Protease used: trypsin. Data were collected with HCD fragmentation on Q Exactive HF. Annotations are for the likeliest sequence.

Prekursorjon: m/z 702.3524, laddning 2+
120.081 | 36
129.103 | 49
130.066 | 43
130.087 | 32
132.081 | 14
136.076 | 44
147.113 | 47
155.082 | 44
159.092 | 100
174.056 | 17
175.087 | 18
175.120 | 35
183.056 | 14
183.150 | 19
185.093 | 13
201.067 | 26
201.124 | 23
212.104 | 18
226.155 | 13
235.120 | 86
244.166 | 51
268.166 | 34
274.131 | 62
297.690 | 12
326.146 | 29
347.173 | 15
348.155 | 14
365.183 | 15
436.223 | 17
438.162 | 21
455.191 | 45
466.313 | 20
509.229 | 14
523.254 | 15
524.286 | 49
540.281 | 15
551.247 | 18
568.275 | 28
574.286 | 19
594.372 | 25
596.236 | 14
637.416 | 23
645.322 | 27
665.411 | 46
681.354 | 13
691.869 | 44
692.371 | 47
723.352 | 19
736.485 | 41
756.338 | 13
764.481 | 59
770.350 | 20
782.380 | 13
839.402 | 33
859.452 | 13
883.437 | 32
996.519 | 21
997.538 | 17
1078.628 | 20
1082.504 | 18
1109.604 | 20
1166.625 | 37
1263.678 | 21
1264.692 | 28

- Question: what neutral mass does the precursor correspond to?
  M = (m/z − 1.00728) × 2 = 1402.690 Da.

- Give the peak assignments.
  147.113  y1
365.183  y2
436.223  y3
723.352  y6
268.166  b3
568.275  b6
681.354  b7
129.103  y1-H2O
130.087  y1-NH3
347.173  y2-H2O
348.155  y2-NH3
551.247  b6-NH3
183.150  a2
540.281  a6
159.092  W immonium

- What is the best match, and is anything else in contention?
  {"LPGGNEIGMVAW[Dioxidation]K": "90%"}